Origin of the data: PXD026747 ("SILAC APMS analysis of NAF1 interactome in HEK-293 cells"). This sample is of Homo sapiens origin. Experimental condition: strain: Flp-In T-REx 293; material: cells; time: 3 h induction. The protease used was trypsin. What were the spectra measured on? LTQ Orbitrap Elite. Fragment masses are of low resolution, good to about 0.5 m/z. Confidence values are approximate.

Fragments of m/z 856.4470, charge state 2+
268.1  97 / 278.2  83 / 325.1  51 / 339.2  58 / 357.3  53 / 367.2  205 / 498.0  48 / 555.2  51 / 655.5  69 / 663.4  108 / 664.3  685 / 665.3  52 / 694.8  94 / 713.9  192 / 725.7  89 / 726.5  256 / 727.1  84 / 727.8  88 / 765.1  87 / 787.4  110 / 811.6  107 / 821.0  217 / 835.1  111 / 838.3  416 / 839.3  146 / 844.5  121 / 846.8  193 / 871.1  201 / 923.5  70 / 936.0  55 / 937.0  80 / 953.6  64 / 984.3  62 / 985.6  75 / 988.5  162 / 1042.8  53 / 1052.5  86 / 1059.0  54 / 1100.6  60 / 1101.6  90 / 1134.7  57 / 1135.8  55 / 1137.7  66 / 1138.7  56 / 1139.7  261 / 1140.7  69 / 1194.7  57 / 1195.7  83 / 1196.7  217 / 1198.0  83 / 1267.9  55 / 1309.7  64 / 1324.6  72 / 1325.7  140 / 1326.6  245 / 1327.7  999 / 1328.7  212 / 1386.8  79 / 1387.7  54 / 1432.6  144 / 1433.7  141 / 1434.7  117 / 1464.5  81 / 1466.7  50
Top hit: ALTVPELTQQM[Oxidation]FDAK[Label:2H(4)]
Confidence: highly likely, 85%
Also possible: n/a
PTMs: oxidation on M11 and a SILAC label on K15
Mass error: -0.3 ppm
Matched intensity: 37%
Backbone bonds with an ion: 6 of 14
Measured neutral mass: 1710.879 Da
Residues whose order the peaks leave open: L2-T3, P5-E6, T8-Q9, Q10-K15
Peak assignments:
y11+ 1327.7
y11++ 664.3
y14++ 821.0
y11+ iso1 1328.7
b4-H2O+ 367.2
y12++ 713.9
y8+ 988.5
b3-H2O+ 268.1
y9+ 1101.6
y11-H2O++ 655.5
y11-H2O+ 1309.7
b9+ 953.6
a4+ 357.3